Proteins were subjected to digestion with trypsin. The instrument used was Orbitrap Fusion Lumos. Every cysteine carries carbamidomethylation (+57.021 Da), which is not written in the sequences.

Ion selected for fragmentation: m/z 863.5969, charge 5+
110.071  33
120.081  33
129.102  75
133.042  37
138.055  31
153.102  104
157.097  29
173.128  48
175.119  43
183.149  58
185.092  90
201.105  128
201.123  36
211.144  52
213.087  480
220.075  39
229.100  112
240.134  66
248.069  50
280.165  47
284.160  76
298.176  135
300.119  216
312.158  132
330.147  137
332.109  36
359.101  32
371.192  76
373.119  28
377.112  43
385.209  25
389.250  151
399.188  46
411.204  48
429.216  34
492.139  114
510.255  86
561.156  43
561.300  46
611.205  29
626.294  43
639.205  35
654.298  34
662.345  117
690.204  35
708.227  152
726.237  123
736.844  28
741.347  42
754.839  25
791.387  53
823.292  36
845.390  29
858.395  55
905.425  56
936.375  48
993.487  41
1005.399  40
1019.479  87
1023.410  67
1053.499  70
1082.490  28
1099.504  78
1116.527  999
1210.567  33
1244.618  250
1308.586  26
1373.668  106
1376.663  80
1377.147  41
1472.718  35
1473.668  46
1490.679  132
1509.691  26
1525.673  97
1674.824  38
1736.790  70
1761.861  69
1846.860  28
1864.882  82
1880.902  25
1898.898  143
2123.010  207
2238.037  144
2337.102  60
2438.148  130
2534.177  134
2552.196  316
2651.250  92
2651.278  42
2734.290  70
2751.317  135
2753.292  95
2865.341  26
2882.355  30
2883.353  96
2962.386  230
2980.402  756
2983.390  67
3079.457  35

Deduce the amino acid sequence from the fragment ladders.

The precursor m/z of 863.5969 at charge 5+ translates to a neutral mass of 4312.948 Da.

y ions: C-terminus first, starting mass water plus a proton (19.018):
y1 175.119: +156.101 = R
y3 389.250: +214.131 = possibly L/I + T (order not shown)
y5 561.300: +172.050 = possibly D + G (order not shown)
y6 662.345: +101.045 = T
y7 791.387: +129.042 = E
y8 905.425: +114.038 = N
y9 1019.479: +114.054 = N
y10 1116.527: +97.048 = P
y11 1244.618: +128.091 = K
y12 1373.668: +129.050 = E
y13 1472.718: +99.050 = V
y15 1674.824: +202.106 = possibly T + T
y16 1761.861: +87.037 = S
y 2123.010: +361.149 = residues left unassigned
y 2238.037: +115.027 = D
y 2337.102: +99.065 = V
y 2438.148: +101.046 = T
y 2552.196: +114.048 = N
y 2651.278: +99.082 = V
y 2883.353: +232.075 = possibly M + T (order not shown)
y 2980.402: +97.049 = P
y 3079.457: +99.055 = V
From the final y ion to the full peptide (MH+): 1234.50 = residues left unassigned

Starting from a proton (1.007), the b series reads from the N-terminus:
b2 248.069: +247.062 = possibly C(+57.02) + S (order not shown)
b3 377.112: +129.043 = E
b4 492.139: +115.027 = D
b5 639.205: +147.066 = F
b6 726.237: +87.032 = S
b7 823.292: +97.055 = P
b8 936.375: +113.083 = L/I
b9 1023.410: +87.035 = S

Given the precursor mass, the b ion at 1023.410 and the y ion at 3079.457 break bonds that are 212.10 apart: possibly D + P (order not shown)

So far the sequence reads [gap 247.062]EDFSPLS[gap 212.10]VP[gap 232.075]VNTVD[gap 361.149]S[gap 202.106]VEKPNNET[gap 172.050][gap 214.131]R, with masses in place of the unread parts. Each L may be isoleucine.

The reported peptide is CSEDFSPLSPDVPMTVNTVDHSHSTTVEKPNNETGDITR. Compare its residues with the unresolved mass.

C(+57.02)S weighs 247.063, for the gap of 247.062.
PD weighs 212.080, for the gap of 212.10.
MT weighs 232.088, for the gap of 232.075.
HSH weighs 361.150, for the gap of 361.149.
TT weighs 202.095, for the gap of 202.106.
GD weighs 172.048, for the gap of 172.050.
IT weighs 214.132, for the gap of 214.131.
The peptide's calculated mass is 4312.949 Da.

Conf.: 0.99
Interpreted peaks:
* 110.071 = Imm-H
* 120.081 = Imm-F
* 133.042 = a1+
* 157.097 = internal-SP-CO
* 173.128 = internal-LS-CO
* 175.119 = y1+
* 183.149 = internal-PL-CO
* 185.092 = internal-SP
* 201.105 = internal-PM-CO
* 201.123 = internal-LS
* 211.144 = internal-PL
* 213.087 = internal-PD
* 220.075 = a2+
* 229.100 = internal-PM
* 248.069 = b2+
* 280.165 = internal-SPL-H2O
* 298.176 = internal-SPL
* 300.119 = internal-SPD
* 312.158 = internal-PDV
* 330.147 = internal-PMT
* 332.109 = internal-SED
* 359.101 = b3-H2O+
* 377.112 = b3+
* 385.209 = internal-SPLS
* 389.250 = y3+
* 399.188 = internal-SPDV
* 429.216 = internal-VPMT
* 492.139 = b4+
* 510.255 = internal-PLSPD
* 561.300 = y5+
* 639.205 = b5+
* 662.345 = y6+
* 708.227 = b6-H2O+
* 726.237 = b6+
* 791.387 = y7+
* 823.292 = b7+
* 905.425 = y8+
* 936.375 = b8+
* 993.487 = y18++
* 1005.399 = b9-H2O+
* 1019.479 = y9+
* 1023.410 = b9+
* 1053.499 = y19-NH3++
* 1099.504 = y10-NH3+
* 1116.527 = y10+
* 1210.567 = y22-H2O++
* 1244.618 = y11+
* 1373.668 = y12+
* 1376.663 = y25++
* 1472.718 = y13+
* 1674.824 = y15+
* 1761.861 = y16+
* 1880.902 = y17-H2O+
* 1898.898 = y17+
* 2123.010 = y19+
* 2238.037 = y20+
* 2337.102 = y21+
* 2438.148 = y22+
* 2534.177 = y23-H2O+
* 2552.196 = y23+
* 2651.278 = y24+
* 2734.290 = y25-H2O+
* 2865.341 = y26-H2O+
* 2883.353 = y26+
* 2962.386 = y27-H2O+
* 2980.402 = y27+
* 3079.457 = y28+